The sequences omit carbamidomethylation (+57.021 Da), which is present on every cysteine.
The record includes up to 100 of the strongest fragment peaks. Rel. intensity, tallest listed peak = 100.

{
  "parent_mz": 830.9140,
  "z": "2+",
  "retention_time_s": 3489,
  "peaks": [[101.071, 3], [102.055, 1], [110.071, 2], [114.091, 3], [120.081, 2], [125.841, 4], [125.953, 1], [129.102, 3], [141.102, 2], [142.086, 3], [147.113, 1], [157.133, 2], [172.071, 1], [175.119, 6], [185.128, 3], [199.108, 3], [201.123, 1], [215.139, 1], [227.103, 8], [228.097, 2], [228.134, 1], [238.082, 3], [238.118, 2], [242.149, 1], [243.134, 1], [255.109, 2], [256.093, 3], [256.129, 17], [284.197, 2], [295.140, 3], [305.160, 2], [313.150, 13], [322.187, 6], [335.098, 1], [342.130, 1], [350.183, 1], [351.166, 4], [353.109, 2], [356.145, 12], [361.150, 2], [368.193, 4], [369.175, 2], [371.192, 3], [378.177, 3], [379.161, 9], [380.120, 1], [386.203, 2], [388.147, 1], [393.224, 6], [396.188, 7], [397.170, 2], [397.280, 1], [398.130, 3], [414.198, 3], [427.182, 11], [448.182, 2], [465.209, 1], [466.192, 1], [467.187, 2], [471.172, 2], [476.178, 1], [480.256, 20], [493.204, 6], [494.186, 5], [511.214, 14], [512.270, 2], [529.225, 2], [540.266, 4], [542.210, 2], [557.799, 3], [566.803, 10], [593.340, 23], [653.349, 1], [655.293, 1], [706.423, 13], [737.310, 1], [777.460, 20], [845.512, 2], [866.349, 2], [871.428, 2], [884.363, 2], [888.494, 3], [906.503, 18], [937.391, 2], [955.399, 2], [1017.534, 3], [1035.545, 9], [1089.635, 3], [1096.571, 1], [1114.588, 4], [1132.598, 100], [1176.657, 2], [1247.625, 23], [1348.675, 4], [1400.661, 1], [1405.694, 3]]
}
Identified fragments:
175.119,y1
322.187,y2
393.224,y3
480.256,y4
593.340,y5
706.423,y6
777.460,y7
906.503,y8
1035.545,y9
1132.598,y10
566.803,y10 2+
1247.625,y11
1348.675,y12
1405.694,y13
142.086,b1
256.129,b2
313.150,b3
414.198,b4
529.225,b5
884.363,b8
955.399,b9
305.160,y2-NH3
888.494,y8-H2O
1017.534,y9-H2O
1114.588,y10-H2O
557.799,y10-H2O 2+
238.118,b2-H2O
295.140,b3-H2O
396.188,b4-H2O
397.170,b4-NH3
511.214,b5-H2O
737.310,b7-H2O
866.349,b8-H2O
937.391,b9-H2O
114.091,a1
228.134,a2
386.203,a4
157.133,int. AI-CO
172.071,int. NG
185.128,int. AI
199.108,int. PE-CO
201.123,int. LS
227.103,int. PE
342.130,int. DPE
356.145,int. PEE
388.147,int. NGTD
427.182,int. PEEA
471.172,int. DPEE
540.266,int. PEEAI
653.349,int. PEEAIL
102.055,Imm-E
120.081,Imm-F
Call: [Formyl]-LNGTDPEEAILSAFR
Conf.: moderate, 80%

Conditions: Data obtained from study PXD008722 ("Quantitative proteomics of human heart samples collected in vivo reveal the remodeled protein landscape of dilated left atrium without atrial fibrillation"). Sample source (organism): Homo sapiens. Sample details: material: right atrium biopsy; clinical group: mitral valve regurgitation; fraction: 7. Proteins were proteolysed with trypsin. Instrument used: Q Exactive. Fragmentation used: HCD.